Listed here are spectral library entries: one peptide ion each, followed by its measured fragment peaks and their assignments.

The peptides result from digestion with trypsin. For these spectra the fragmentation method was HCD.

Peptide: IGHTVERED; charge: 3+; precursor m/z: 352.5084
Masse 86.097 Int. 100 immonium L/I
Masse 195.088 Int. 45 internal-GH
Masse 471.717 Int. 28 y(8)^2
Masse 462.712 Int. 26 y(8)-H2O^2
Masse 748.346 Int. 25 y(6)
Masse 110.071 Int. 18 immonium H
Masse 167.093 Int. 17 internal-GH-CO
Masse 178.061 Int. 12
Masse 647.299 Int. 12 y(5)
Masse 84.081 Int. 12
Masse 548.231 Int. 10 y(4)
Masse 454.199 Int. 7
Masse 296.135 Int. 6 internal-GHT
Masse 246.156 Int. 6
Masse 730.336 Int. 5 y(6)-H2O
Masse 122.071 Int. 5
Masse 138.091 Int. 5
Masse 434.201 Int. 5 y(7)-H2O^2
Masse 74.061 Int. 5 immonium T
Masse 419.188 Int. 5 y(3)
Masse 234.099 Int. 5
Masse 240.650 Int. 4
Masse 150.066 Int. 4
Masse 278.125 Int. 3 internal-GHT-H2O
Masse 129.102 Int. 3
Masse 175.119 Int. 3
Masse 173.128 Int. 3 internal-TV-CO
Masse 326.952 Int. 3
Masse 445.192 Int. 3
Masse 114.055 Int. 3
Masse 84.045 Int. 3 immonium E-H2O
Masse 443.206 Int. 3 y(7)^2
Masse 530.219 Int. 2 y(4)-H2O
Masse 155.118 Int. 2
Masse 251.113 Int. 2
Masse 102.055 Int. 2 immonium E
Masse 187.090 Int. 2
Masse 269.124 Int. 2
Masse 308.172 Int. 2 b(3)
Masse 411.249 Int. 2
Masse 134.045 Int. 2 y(1)
Masse 245.077 Int. 2 y(2)-H2O
Masse 402.161 Int. 2 y(3)-NH3
Masse 115.087 Int. 2
Masse 142.050 Int. 2
Masse 405.198 Int. 2
Masse 185.098 Int. 2
Masse 758.329 Int. 2
Masse 201.123 Int. 2 internal-TV
Masse 453.706 Int. 2
Masse 704.322 Int. 2
Masse 301.186 Int. 1
Masse 500.273 Int. 1
Masse 486.269 Int. 1 internal-TVER
Masse 346.505 Int. 1 p-H2O^3
Masse 393.234 Int. 1
Masse 239.114 Int. 1 internal-HT
Masse 367.208 Int. 1
Masse 615.309 Int. 1
Masse 112.087 Int. 1 immonium R-NH3
Masse 327.204 Int. 1
Masse 166.061 Int. 1
Masse 130.086 Int. 1
Masse 183.113 Int. 1 internal-TV-H2O
Match confidence: 0.99

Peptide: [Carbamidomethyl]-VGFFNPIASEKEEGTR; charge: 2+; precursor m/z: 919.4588
Masse 1331.713 Int. 100
Masse 1216.618 Int. 77 y(11)
Masse 214.119 Int. 61 b(2)
Masse 361.187 Int. 36 b(3)
Masse 129.102 Int. 34 a(1)
Masse 1119.565 Int. 30
Masse 1006.481 Int. 26 y(9)
Masse 1330.665 Int. 24 y(12)
Masse 935.442 Int. 20 y(8)
Masse 933.497 Int. 20
Masse 1477.723 Int. 17 y(13)
Masse 185.165 Int. 17
Masse 704.361 Int. 16
Masse 622.299 Int. 15 b(5)
Masse 333.189 Int. 15 y(3)
Masse 703.860 Int. 14
Masse 138.091 Int. 13
Masse 719.365 Int. 13
Masse 733.384 Int. 12
Masse 1406.712 Int. 12
Masse 213.160 Int. 10
Masse 187.090 Int. 10
Masse 233.165 Int. 10
Masse 803.438 Int. 10
Masse 175.119 Int. 10 y(1)
Masse 403.231 Int. 9
Masse 508.257 Int. 9 b(4)
Masse 932.480 Int. 8
Masse 1146.564 Int. 8
Masse 462.230 Int. 8 y(4)
Masse 666.358 Int. 8
Masse 964.458 Int. 7
Masse 608.812 Int. 7 y(11)^2
Masse 591.272 Int. 7 y(5)
Masse 573.784 Int. 7
Masse 1681.831 Int. 7 y(15)
Masse 1313.640 Int. 7 y(12)-NH3
Masse 835.415 Int. 6
Masse 841.414 Int. 6 y(15)^2
Masse 186.124 Int. 6 a(2)
Masse 910.943 Int. 6 p-NH3^2
Masse 475.237 Int. 6
Masse 480.262 Int. 6 a(4)
Masse 739.371 Int. 6 y(13)^2
Masse 1048.521 Int. 6
Masse 560.255 Int. 5
Masse 332.193 Int. 5
Masse 712.868 Int. 5
Masse 262.118 Int. 5 internal-FN
Masse 1425.733 Int. 5
Masse 665.833 Int. 5 y(12)^2
Masse 1424.721 Int. 5
Masse 183.149 Int. 5
Masse 846.471 Int. 5
Masse 632.336 Int. 4
Masse 443.266 Int. 4
Masse 1199.595 Int. 4 y(11)-NH3
Masse 813.397 Int. 4
Masse 585.337 Int. 4
Masse 656.377 Int. 4
Masse 604.284 Int. 4 b(5)-H2O
Masse 267.148 Int. 4
Masse 848.411 Int. 4 y(7)
Masse 910.449 Int. 4 p-H2O^2
Match confidence: 0.90

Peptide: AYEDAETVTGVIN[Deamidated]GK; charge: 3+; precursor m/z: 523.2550
Masse 319.161 Int. 100 y(3)
Masse 689.382 Int. 82 y(7)
Masse 207.113 Int. 76 a(2)
Masse 136.076 Int. 66 immonium Y
Masse 588.334 Int. 61 y(6)
Masse 432.245 Int. 55 y(4)
Masse 204.134 Int. 47 y(2)
Masse 235.107 Int. 30 b(2)
Masse 258.144 Int. 24 internal-VTG
Masse 129.102 Int. 23 y(1)-H2O
Masse 762.292 Int. 18 b(7)-H2O
Masse 159.076 Int. 17 internal-TG
Masse 780.301 Int. 16 b(7)
Masse 531.312 Int. 16 y(5)
Masse 185.165 Int. 15 internal-VI-CO
Masse 679.822 Int. 14
Masse 414.234 Int. 13 y(4)-H2O
Masse 301.150 Int. 13 y(3)-H2O
Masse 147.113 Int. 13 y(1)
Masse 316.114 Int. 12 internal-EDA
Masse 345.195 Int. 12 y(7)^2
Masse 173.128 Int. 12 internal-TV-CO
Masse 784.347 Int. 12
Masse 550.213 Int. 12 b(5)
Masse 130.086 Int. 11 y(1)-NH3
Masse 788.449 Int. 10 y(8)
Masse 679.322 Int. 10
Masse 399.151 Int. 9
Masse 479.176 Int. 9 b(4)
Masse 201.123 Int. 9 internal-TV
Masse 408.139 Int. 9 internal-YED
Masse 302.134 Int. 9 y(3)-NH3
Masse 180.102 Int. 9
Masse 201.087 Int. 8 internal-AE
Masse 187.071 Int. 8 internal-DA
Masse 671.373 Int. 8 y(7)-H2O
Masse 110.071 Int. 8
Masse 120.081 Int. 8
Masse 284.122 Int. 8
Masse 486.255 Int. 8
Masse 293.112 Int. 8 internal-YE
Masse 528.192 Int. 7
Masse 245.077 Int. 7 internal-ED
Masse 693.337 Int. 7
Masse 298.104 Int. 7 internal-EDA-H2O
Masse 213.087 Int. 6
Masse 889.498 Int. 6 y(9)
Masse 131.081 Int. 6 internal-TG-CO
Masse 186.124 Int. 5 y(2)-H2O
Masse 213.159 Int. 5 internal-VI
Masse 633.250 Int. 5
Masse 417.160 Int. 5 internal-DAET
Masse 555.232 Int. 5
Masse 265.117 Int. 5 internal-YE-CO
Masse 364.151 Int. 5 b(3)
Masse 510.176 Int. 5
Masse 861.366 Int. 5 b(8)-H2O
Masse 169.134 Int. 5
Masse 381.651 Int. 5
Masse 663.326 Int. 4
Masse 387.150 Int. 4
Masse 213.123 Int. 4
Masse 227.066 Int. 4 internal-ED-H2O
Masse 427.146 Int. 4
Match confidence: 0.99

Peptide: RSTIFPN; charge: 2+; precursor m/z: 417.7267
Masse 70.066 Int. 100 immonium P
Masse 230.113 Int. 94 y(2)
Masse 605.339 Int. 51 b(5)
Masse 120.081 Int. 47 immonium F
Masse 577.345 Int. 33 a(5)
Masse 458.271 Int. 28 b(4)
Masse 213.087 Int. 19 y(2)-NH3
Masse 430.276 Int. 14 a(4)
Masse 133.061 Int. 10 y(1)
Masse 86.097 Int. 7 immonium L/I
Masse 345.188 Int. 7 b(3)
Masse 414.245 Int. 4
Masse 377.182 Int. 4 y(3)
Masse 560.318 Int. 4
Masse 457.288 Int. 3
Masse 72.081 Int. 3
Masse 157.108 Int. 2
Masse 67.261 Int. 2
Masse 317.193 Int. 2 a(3)
Masse 116.071 Int. 2
Masse 386.250 Int. 2
Masse 413.250 Int. 2
Masse 199.119 Int. 2
Masse 227.113 Int. 2 b(2)-NH3
Masse 217.133 Int. 2
Masse 533.317 Int. 2
Masse 92.684 Int. 2
Masse 301.163 Int. 1
Masse 64.150 Int. 1
Match confidence: 0.95

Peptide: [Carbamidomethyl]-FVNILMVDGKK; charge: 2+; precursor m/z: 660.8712
Masse 177.102 Int. 100 a(1)
Masse 276.170 Int. 76 a(2)
Masse 1017.576 Int. 32 y(9)
Masse 599.350 Int. 24
Masse 418.208 Int. 17 b(3)
Masse 120.081 Int. 17 immonium F
Masse 129.102 Int. 15 y(1)-H2O
Masse 304.165 Int. 15 b(2)
Masse 790.448 Int. 15 y(7)
Masse 132.081 Int. 13
Masse 138.091 Int. 10
Masse 332.228 Int. 10 y(3)
Masse 677.365 Int. 10 y(6)
Masse 231.148 Int. 9
Masse 341.218 Int. 9 internal-NIL
Masse 175.119 Int. 9
Masse 447.255 Int. 8 y(4)
Masse 104.053 Int. 8 immonium M
Masse 228.134 Int. 7 internal-NI
Masse 531.296 Int. 7 b(4)
Masse 546.323 Int. 7 y(5)
Masse 200.139 Int. 6 internal-NI-CO
Masse 903.534 Int. 6 y(8)
Masse 147.113 Int. 6 y(1)
Masse 186.123 Int. 6 internal-GK
Masse 727.411 Int. 6
Masse 101.071 Int. 4
Masse 1116.653 Int. 4 y(10)
Masse 300.179 Int. 4
Masse 214.118 Int. 4 internal-VN
Masse 245.131 Int. 3 internal-LM
Masse 143.118 Int. 3
Masse 714.394 Int. 3
Masse 283.140 Int. 3
Masse 373.186 Int. 3
Masse 143.081 Int. 3
Masse 102.055 Int. 3
Masse 185.165 Int. 3
Masse 1000.561 Int. 3
Masse 382.210 Int. 3
Masse 710.387 Int. 3
Masse 472.261 Int. 3 internal-NILM
Masse 183.149 Int. 3
Masse 595.317 Int. 3
Masse 130.086 Int. 3 y(1)-NH3
Masse 858.446 Int. 3
Masse 503.298 Int. 2 a(4)
Masse 244.092 Int. 2
Masse 217.136 Int. 2 internal-LM-CO
Masse 638.360 Int. 2
Masse 171.149 Int. 2
Masse 115.087 Int. 2
Masse 562.333 Int. 2
Masse 493.239 Int. 2
Masse 201.124 Int. 2
Masse 389.214 Int. 2
Masse 284.162 Int. 2
Masse 692.281 Int. 2
Masse 187.090 Int. 2
Masse 286.139 Int. 2
Masse 203.154 Int. 2
Masse 219.148 Int. 2
Masse 524.281 Int. 2
Masse 684.392 Int. 2
Match confidence: 0.85